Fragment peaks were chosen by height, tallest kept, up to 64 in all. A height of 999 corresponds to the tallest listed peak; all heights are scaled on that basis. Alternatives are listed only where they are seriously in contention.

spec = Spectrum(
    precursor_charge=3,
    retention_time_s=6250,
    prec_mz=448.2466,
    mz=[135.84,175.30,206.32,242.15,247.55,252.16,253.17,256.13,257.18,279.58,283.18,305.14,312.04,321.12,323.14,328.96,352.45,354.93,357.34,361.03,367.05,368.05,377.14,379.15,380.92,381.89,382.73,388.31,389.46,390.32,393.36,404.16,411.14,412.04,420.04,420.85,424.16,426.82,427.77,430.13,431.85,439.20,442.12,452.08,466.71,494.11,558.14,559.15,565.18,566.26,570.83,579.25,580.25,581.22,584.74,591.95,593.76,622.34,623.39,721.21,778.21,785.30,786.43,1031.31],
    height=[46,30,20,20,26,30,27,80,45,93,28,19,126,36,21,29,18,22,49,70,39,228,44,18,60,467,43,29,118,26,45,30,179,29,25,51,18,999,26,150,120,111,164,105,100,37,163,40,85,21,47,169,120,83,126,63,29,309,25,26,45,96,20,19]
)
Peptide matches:
1. (+304.21)-FLGYM(+15.99)VHR | 99%
Chemical formula: C56[13C]7H96N14[15N]2O14S
Monoisotopic mass: 1341.7188 Da
Bonds covered: 7 of 7
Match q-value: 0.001
Source protein: DNA-directed RNA polymerase II subunit RPB2 (Polr2b, Q8CFI7)
Species: Mus musculus
Measured neutral mass: 1341.718 Da
Termini: one end was not made by the enzyme
Ion assignments:
279.58  y4²⁺
312.04  y2
361.03  y5²⁺
389.46  y6²⁺
411.14  y3
412.04  y3 iso1
424.16  a1
442.12  prec-H2O³⁺
452.08  b1
466.71  b5²⁺
558.14  y4
559.15  y4 iso1
565.18  b2
566.26  b2 iso1
584.74  b7²⁺
622.34  b3
623.39  b3 iso1
721.21  y5
778.21  y6
785.30  b4
786.43  b4 iso1

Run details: Sampled organism(s): Mus musculus. Sample details: strain: E14 embryonic stem cells, DPY30-mAID; material: cells; extract: immunoprecipitate; mixed conditions: vehicle (DMSO) 0 h and auxin 8 h; anti-RNA polymerase II and IgG control pull-downs. For digestion, trypsin was used. Instrument used: Orbitrap Fusion Lumos. Fragmentation used: CID. Expect fragment mass errors of up to 0.5 m/z.